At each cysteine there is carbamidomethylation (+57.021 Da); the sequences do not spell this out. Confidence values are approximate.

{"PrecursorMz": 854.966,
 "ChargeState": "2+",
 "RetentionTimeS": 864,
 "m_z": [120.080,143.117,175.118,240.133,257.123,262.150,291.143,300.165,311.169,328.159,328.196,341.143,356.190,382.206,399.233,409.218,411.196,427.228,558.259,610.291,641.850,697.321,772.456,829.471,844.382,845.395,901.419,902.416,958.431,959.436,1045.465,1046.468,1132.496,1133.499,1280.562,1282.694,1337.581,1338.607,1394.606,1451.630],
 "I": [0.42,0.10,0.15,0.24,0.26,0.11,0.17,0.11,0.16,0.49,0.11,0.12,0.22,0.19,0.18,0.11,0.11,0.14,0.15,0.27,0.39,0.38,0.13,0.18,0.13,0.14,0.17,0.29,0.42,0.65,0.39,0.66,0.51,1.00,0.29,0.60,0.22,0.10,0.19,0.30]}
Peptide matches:
#1 VAGGAAPGADLGPVISAASK, low, 60%
Precursor neutral mass: 1707.917 Da
Peaks accounted for: 143.117 a2; 328.196 a5; 356.190 b5; 399.233 a6; 409.218 b6-H2O; 427.228 b6; 641.850 y14^2; 772.456 y8; 829.471 y9; 1282.694 y14
Looks chimeric with: GSLGGGFSSGGFSGGSFSR (2+), giving 175.118 y1; 262.150 y2; 610.291 y6; 697.321 y7; 958.431 y10; 1045.465 y11; 1132.496 y12

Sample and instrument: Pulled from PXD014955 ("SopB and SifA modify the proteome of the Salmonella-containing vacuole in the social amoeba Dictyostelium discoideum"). The study covers Dictyostelium discoideum and Salmonella enterica subsp. enterica serovar Typhimurium str. 14028S. Experimental condition: fraction: gel slice 3. Protease: trypsin. Spectra were acquired by HCD fragmentation; the instrument was Q Exactive.